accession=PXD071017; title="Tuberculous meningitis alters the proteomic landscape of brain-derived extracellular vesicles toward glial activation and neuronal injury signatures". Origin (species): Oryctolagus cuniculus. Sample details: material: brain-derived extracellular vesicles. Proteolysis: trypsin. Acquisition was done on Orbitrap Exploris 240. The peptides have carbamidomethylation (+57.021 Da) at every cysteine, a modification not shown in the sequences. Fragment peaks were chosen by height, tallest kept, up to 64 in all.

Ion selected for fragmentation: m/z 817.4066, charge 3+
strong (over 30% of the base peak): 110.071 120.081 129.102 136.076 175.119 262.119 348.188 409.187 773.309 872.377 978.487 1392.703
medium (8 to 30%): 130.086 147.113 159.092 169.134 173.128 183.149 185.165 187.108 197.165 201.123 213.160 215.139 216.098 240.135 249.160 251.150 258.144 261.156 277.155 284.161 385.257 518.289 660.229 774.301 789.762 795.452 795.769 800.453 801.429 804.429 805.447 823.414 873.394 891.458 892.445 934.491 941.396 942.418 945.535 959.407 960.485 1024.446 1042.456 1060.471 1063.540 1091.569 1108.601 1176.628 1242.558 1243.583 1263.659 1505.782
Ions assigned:
  147.113 y1
  261.156 y3
  348.188 y4
  518.289 y6
  804.429 y9
  891.458 y10
  978.487 y11
  1091.569 y12
  660.229 b5
  773.309 b6
  872.377 b7
  959.407 b8
  1060.471 b9
  129.102 y1-H2O
  130.086 y1-NH3
  187.108 y2-NH3
  960.485 y11-H2O
  941.396 b8-H2O
  1042.456 b9-H2O
  1242.558 b11-H2O
  240.135 internal-AVS-H2O
  258.144 internal-AVS
  110.071 Imm-H
  136.076 Imm-Y
ID: YEHDDIVSTISVLSSGTQAVSGGK 0.99
Molecular formula: C104H168N28O40
Theoretical neutral mass: 2449.1973 Da
Explained intensity: 45%
Cleavages seen: 13 of 23
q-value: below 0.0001
From protein: Methylosome protein WDR77 (WDR77, A0A5F9CGI8)
Protein's organism: Oryctolagus cuniculus
Order not shown by the fragments: Y1-D5, I10-V12, G16-Q18, A19-V20
Likely also present: KIESLEEEIQFLR, charge 2, m/z 817.44; its peaks: y1 175.119, y8 1063.540, y9 1176.628, y10 1263.659, y11 1392.703, y12 1505.782